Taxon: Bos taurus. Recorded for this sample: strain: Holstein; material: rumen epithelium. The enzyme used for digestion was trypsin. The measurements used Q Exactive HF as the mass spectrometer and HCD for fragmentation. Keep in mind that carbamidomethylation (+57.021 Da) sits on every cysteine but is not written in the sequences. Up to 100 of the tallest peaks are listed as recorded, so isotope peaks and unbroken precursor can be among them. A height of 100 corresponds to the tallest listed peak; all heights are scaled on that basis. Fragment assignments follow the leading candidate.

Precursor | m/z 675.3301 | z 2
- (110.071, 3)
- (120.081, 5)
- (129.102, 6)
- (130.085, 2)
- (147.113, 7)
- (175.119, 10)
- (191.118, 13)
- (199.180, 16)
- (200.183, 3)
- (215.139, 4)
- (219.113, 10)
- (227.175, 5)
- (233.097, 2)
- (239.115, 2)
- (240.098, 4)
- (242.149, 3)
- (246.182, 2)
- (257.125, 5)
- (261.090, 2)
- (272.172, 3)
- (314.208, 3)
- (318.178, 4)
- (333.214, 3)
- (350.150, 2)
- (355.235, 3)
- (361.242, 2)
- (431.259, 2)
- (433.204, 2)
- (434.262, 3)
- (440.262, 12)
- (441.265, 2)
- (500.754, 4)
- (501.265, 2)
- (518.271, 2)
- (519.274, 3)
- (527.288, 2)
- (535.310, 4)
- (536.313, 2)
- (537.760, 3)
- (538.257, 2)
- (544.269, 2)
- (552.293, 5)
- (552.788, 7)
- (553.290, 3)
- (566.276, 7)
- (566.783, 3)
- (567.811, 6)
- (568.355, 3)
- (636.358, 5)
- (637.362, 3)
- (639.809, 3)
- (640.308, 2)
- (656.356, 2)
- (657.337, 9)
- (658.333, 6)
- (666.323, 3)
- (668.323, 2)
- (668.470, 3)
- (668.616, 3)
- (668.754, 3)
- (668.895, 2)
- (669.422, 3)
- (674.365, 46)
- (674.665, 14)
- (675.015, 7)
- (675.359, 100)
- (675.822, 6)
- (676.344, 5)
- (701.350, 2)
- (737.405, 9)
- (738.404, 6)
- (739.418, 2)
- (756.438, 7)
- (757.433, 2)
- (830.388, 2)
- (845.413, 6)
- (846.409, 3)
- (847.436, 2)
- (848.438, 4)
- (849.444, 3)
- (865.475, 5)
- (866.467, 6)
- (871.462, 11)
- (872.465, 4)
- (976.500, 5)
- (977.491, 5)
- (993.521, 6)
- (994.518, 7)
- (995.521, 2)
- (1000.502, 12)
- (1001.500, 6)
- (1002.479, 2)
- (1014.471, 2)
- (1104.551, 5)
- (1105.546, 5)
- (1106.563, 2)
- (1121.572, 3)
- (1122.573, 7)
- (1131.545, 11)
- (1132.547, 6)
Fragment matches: immonium F (120.08) | y1 (175.12) | a2 (191.12) | b2 (219.11) | y2 (272.17) | b3 (350.15) | y4 (440.26) | y4 isotope (441.27) | y9++ (500.75) | y10++ (566.28) | y10++ isotope (566.78) | y5 (568.36) | y11++ (639.81) | y11++ isotope (640.31) | parent-H2O++ (666.32) | y7 (756.44) | y8 (871.46) | y8 isotope (872.47) | y9 (1000.50) | y9 isotope (1001.50) | y10 (1131.55) | y10 isotope (1132.55)
Best candidate: AFMEDSTKPAPR
How sure: high, 99%
PTMs: none
Formula: C58H92N16O19S
Monoisotopic mass: 1348.6445 Da
Bonds covered: 9 of 11
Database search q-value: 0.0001
From protein: Olfactomedin like 1 (OLFML1, F1N583)
Measured neutral mass: 1348.646 Da
Residues whose order the peaks leave open: S6-T7, P9-A10
Further peaks fit a co-eluting peptide: LLQQQTTTTSVK/2 at m/z 674.38, with y1 (147.11) | b2 (227.18) | y2 (246.18) | y3 (333.21) | b3 (355.24) | y4 (434.26) | y5 (535.31) | y6 (636.36) | y7 (737.41) | y9 (993.52) | y10 (1121.57)